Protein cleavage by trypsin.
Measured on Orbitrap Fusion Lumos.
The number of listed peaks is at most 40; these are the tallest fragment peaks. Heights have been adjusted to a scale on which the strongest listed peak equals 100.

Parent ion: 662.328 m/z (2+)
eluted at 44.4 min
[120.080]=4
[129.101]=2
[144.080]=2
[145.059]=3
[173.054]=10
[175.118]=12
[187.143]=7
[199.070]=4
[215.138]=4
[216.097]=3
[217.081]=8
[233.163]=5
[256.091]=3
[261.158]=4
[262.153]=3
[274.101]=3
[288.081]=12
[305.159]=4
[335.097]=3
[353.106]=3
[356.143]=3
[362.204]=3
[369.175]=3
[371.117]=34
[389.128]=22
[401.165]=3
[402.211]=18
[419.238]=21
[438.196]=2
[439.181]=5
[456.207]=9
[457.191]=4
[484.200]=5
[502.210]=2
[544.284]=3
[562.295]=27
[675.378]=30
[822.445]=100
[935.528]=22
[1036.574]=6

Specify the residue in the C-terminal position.
That is arginine (R).

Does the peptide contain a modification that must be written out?
Yes. On the peptide: methylation on E8.

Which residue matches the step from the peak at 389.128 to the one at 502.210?
gap=113.082; residue=leucine or isoleucine (L/I); residue mass=113.084

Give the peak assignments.
175.118	y1 +R
419.238	y3 +PF
562.295	y4 +E(me)
675.378	y5 +I
822.445	y6 +F
935.528	y7 +I
1036.574	y8 +T
173.054	b2 +DG
288.081	b3 +D
389.128	b4 +T
502.210	b5 +I
305.159	y2-NH3
402.211	y3-NH3
544.284	y4-H2O
371.117	b4-H2O
484.200	b5-H2O
145.059	a2
187.143	internal TI-CO
199.070	internal DT-H2O
215.138	internal TI
217.081	internal DT
233.163	internal IF-CO
256.091	internal GDT-H2O
261.158	internal IF
274.101	internal GDT
362.204	internal TIF
120.080	immonium F

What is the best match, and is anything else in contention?
DGDTIFIE(me)PFR - 90%

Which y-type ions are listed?
y1, y3, y4, y5, y6, y7 and y8.

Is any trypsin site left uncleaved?
The peptide contains none.